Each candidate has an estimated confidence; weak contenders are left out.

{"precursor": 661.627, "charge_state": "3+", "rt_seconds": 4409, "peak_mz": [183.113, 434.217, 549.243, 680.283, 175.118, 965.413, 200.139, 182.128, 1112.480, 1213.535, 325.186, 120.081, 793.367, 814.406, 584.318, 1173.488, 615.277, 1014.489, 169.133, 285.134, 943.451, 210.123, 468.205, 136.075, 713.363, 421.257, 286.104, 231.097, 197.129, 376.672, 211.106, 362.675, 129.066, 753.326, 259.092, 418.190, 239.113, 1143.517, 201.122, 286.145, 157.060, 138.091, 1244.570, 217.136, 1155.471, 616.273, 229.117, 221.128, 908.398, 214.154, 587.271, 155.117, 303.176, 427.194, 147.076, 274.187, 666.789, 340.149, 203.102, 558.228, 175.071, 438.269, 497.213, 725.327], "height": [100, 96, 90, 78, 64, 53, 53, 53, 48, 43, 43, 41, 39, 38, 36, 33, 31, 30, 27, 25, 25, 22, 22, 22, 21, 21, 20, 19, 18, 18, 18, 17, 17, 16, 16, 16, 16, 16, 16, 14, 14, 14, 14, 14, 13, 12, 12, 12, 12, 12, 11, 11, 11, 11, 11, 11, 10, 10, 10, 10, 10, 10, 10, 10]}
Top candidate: QVEEFHTFGDLMDMQR [confident, 99%]
Modified residues: none
Chemical formula: C85H127N23O28S2
Theoretical neutral mass: 1981.8662 Da
Share of listed intensity explained: 54%
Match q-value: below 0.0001
Source protein: Dynein axonemal heavy chain 7 (Dnah7c, A0A087WR13)
Protein positions: 702-717
Order not fixed by the main ion series: Q1-H6
Fragment annotation: 175.118: y1, 303.176: y2, 434.217: y3, 549.243: y4, 680.283: y5, 793.367: y6, 908.398: y7, 965.413: y8, 1112.480: y9, 1213.535: y10, 666.789: y11-H2O²⁺, 210.123: b2-H2O, 211.106: b2-NH3, 340.149: b3-NH3, 468.205: b4-H2O, 615.277: b5-H2O, 376.672: b6-H2O²⁺, 427.194: b7-H2O²⁺, 1173.488: b10-NH3, 200.139: a2, 201.122: internal-VE-CO, 229.117: internal-VE, 231.097: internal-EE-CO, 239.113: internal-HT, 259.092: internal-EE, 285.134: internal-FH, 120.081: immonium F
Apparently also in the isolation window: SSEPVQLTEAETEYFVR (3+, m/z 662.32): 175.071: b2, 274.187: y2, 421.257: y3, 584.318: y4, 713.363: y5, 814.406: y6, 943.451: y7, 1014.489: y8, 1244.570: y10

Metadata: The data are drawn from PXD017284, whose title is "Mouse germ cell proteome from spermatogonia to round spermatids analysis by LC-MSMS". Organism of origin: Mus musculus. Proteomic profiling of mouse male germ cells isolated at nine sub-stages of spermatogenesis, from spermatogonia through meiosis to round spermatids. Each sample's peptides were split into five high-pH fractions and each fraction was analysed three times. The sample: material: male germ cells; time: round spermatids; fraction: fraction 1. Protein digestion was performed with trypsin. Instrument: Q Exactive HF, HCD.